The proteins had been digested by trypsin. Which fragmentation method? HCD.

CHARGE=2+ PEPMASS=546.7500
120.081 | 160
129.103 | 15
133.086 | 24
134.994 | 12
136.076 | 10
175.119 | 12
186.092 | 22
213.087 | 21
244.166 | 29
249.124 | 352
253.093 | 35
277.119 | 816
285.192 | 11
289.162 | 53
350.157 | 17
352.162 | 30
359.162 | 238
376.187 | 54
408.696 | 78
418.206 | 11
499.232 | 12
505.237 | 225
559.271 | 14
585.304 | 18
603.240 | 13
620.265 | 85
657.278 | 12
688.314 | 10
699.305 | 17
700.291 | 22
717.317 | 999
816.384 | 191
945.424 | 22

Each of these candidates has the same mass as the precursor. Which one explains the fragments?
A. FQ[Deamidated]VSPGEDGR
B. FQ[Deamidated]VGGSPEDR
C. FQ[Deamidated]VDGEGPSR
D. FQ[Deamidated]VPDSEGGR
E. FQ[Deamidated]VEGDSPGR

Pick D, FQ[Deamidated]VPDSEGGR. Ion types: b and y; matched: 8 for A, 8 for B, 8 for C, 12 for D and 9 for E.

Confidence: 0.99
Interpreted peaks: y1 = 175.119 | y3 = 289.162 | y4 = 418.206 | y5 = 505.237 | y6 = 620.265 | y7 = 717.317 | y7^2 = 359.162 | y8 = 816.384 | y8^2 = 408.696 | y9 = 945.424 | b2 = 277.119 | b3 = 376.187 | y6-NH3 = 603.240 | y7-H2O = 699.305 | y7-NH3 = 700.291 | y7-H2O^2 = 350.157 | a2 = 249.124 | int PD = 213.087 | Imm-F = 120.081